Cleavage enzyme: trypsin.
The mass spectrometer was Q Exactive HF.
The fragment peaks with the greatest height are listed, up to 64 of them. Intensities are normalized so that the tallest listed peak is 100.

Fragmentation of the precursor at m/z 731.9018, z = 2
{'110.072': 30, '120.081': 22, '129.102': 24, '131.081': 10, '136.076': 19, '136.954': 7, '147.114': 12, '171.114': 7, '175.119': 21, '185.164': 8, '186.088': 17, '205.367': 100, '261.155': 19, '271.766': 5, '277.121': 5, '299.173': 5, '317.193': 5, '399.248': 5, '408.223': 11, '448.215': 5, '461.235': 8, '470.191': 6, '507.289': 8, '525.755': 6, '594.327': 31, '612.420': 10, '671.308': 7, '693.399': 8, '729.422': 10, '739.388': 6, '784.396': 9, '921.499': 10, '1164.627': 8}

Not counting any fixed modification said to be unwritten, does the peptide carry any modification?
None.

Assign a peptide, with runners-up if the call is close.
IGQGSVDLVSVFNK
Certainty: 99%
Alternatives: none

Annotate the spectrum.
120.081: immonium F
129.102: y1-H2O+
147.114: y1+
171.114: b2+
261.155: y2+
299.173: b3+
408.223: y3+
507.289: y4+
594.327: y5+
693.399: y6+
921.499: y8+
1164.627: y11+

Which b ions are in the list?
b2 and b3.